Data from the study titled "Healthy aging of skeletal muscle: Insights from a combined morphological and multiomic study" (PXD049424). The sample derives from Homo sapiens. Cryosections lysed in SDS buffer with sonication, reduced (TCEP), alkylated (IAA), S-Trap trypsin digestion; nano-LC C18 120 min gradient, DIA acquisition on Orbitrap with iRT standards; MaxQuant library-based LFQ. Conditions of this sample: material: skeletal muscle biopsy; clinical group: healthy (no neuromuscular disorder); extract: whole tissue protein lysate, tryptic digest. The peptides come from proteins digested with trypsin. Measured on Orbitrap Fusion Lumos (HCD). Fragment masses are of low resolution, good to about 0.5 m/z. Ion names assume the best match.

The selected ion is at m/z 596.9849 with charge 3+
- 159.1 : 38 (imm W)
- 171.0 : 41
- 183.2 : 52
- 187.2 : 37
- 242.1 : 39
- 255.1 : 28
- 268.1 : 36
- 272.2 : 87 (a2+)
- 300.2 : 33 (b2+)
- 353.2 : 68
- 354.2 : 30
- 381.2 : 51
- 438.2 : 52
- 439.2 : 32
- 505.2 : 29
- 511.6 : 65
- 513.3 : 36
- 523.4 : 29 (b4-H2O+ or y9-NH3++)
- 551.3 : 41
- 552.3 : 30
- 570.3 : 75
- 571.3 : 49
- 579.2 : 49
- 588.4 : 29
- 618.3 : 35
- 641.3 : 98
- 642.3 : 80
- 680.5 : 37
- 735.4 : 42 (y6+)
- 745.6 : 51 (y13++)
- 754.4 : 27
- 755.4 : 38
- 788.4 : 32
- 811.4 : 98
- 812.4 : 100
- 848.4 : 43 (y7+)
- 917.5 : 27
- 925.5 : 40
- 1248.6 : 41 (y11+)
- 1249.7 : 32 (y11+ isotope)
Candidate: WIIQADTLLDESEKK
Probability correct: 90%
Next best: none
Modified residues: none
Share of listed intensity explained: 21%
Bond coverage: 4 of 14
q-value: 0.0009
From protein: Dystrophin (DMD, P11532)
Residues: 1694-1708
Observed mass: 1787.933 Da
Order not shown by the fragments: W1-I2, I3-Q4, A5-L8, D10-K15